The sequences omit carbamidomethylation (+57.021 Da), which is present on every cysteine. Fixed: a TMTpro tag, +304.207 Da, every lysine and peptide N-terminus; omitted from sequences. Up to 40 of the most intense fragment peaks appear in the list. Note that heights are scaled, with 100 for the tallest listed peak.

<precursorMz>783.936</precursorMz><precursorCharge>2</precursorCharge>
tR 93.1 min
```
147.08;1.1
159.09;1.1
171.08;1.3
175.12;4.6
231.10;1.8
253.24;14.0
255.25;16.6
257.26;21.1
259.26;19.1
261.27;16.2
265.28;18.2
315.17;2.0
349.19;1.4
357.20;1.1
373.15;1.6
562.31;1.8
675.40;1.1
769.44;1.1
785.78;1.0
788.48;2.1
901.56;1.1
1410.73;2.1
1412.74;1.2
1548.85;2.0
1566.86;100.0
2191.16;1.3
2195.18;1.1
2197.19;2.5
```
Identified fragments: y1 +R = 175.12; b3 +AGE = 562.31; b4 +L = 675.40; b5 +I = 788.48; b6 +L = 901.56; precursor = 1566.86
Matches:
* AGELILTSESSR (confidence 90%)
Modifications: only the fixed ones | Calculated monoisotopic mass: 1565.8585 Da | Matched intensity: 46% | Bonds covered: 5 of 11 | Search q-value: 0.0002 | Observed mass: 1565.857 Da | Order not fixed by the main ion series: A1-E3, T7-S11

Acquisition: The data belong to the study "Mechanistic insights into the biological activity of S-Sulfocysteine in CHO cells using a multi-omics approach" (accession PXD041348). The sample comes from Cricetulus griseus. Sample details: run type: fraction series; strain: CHO-K1 GS; material: cells; extract: tryptic peptides, high pH reversed-phase fraction; fraction: fraction 2. Proteolytic enzyme: trypsin. The experiment used timsTOF Pro as its mass spectrometer.